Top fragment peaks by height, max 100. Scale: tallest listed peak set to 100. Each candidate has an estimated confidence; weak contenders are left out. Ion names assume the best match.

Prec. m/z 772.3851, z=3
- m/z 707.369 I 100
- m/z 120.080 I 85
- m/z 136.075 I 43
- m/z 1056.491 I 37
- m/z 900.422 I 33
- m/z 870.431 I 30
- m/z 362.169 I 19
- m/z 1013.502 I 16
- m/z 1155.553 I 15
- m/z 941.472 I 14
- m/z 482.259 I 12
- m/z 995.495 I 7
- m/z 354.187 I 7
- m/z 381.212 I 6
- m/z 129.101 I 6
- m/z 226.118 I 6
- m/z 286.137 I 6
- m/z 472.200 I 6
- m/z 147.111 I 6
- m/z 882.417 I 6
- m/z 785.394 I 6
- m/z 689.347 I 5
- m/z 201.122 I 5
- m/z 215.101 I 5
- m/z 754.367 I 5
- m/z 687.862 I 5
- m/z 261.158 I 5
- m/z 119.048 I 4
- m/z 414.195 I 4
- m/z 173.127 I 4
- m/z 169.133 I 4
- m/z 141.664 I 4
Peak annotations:
immonium F: 120.080
y1-18: 129.101
immonium Y: 136.075
y1: 147.111
a2: 173.127
b2: 201.122
int(VD): 215.101
int(PQ): 226.118
int(IF): 261.158
int(VDA): 286.137
y6(2+): 354.187
int(FVD): 362.169
y3: 381.212
int(PQTS): 414.195
int(DQEV): 472.200
y4: 482.259
y6-18: 689.347
y6: 707.369
b7: 785.394
y7: 870.431
b8-18: 882.417
b8: 900.422
y8: 941.472
b9-18: 995.495
b9: 1013.502
y9: 1056.491
y10: 1155.553
Likeliest peptide: ISLDQEVDIFVDAYPQTSFK, near certain, 99%
Modifications: none | Molecular formula: C106H159N23O35 | Error: -1.5 ppm | Taxon: Vibrio cholerae | Neutral mass: 2314.133 Da

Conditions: Sample source (organism): Vibrio cholerae O1 biovar El Tor str. N16961. The sample: material: cell lysate immunoprecipitate; genotype: wild type with SPA-tagged vcdP over-expression plasmid; treatment: anti-FLAG pull-down; medium: LB; time: mid-log phase. Enzymatic digestion was performed using trypsin. Setup: Q Exactive Plus, HCD.